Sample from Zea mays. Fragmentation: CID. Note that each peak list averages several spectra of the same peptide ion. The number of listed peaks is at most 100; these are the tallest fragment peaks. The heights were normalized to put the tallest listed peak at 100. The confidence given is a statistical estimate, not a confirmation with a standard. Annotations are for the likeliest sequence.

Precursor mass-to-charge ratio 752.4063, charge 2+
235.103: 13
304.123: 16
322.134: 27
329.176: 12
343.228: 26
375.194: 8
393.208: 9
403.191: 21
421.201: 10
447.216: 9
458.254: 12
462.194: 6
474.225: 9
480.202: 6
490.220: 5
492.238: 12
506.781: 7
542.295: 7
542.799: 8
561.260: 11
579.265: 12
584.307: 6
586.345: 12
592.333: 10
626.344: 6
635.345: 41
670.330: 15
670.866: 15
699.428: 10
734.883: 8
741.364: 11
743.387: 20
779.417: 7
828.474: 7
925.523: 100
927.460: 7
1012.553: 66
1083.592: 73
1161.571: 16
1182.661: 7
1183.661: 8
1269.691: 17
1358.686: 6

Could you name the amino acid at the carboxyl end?
Lysine, i.e. K.

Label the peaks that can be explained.
m/z 343.228: y3+ +PVK
m/z 458.254: y4+ +D
m/z 586.345: y5+ +K
m/z 699.428: y6+ +I
m/z 828.474: y7+ +E
m/z 925.523: y8+ +P
m/z 1012.553: y9+ +S
m/z 506.781: y9++
m/z 1083.592: y10+ +A
m/z 542.295: y10++
m/z 1182.661: y11+ +V
m/z 1269.691: y12+ +S
m/z 635.345: y12++
m/z 670.866: y13++ +A
m/z 235.103: b2+ +YA
m/z 322.134: b3+ +S
m/z 421.201: b4+ +V
m/z 492.238: b5+ +A
m/z 579.265: b6+ +S
m/z 1161.571: b11+
m/z 626.344: y12-H2O++
m/z 304.123: b3-H2O+
m/z 403.191: b4-H2O+
m/z 474.225: b5-H2O+
m/z 561.260: b6-H2O+
m/z 670.330: b13-H2O++
m/z 393.208: a4+
m/z 743.387: parent-H2O++
m/z 329.176: int(ASVA)
m/z 542.799: y10++ 13C
m/z 1183.661: y11+ 13C

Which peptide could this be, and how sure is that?
YASVASPEIKDPVK
Conf.: 0.99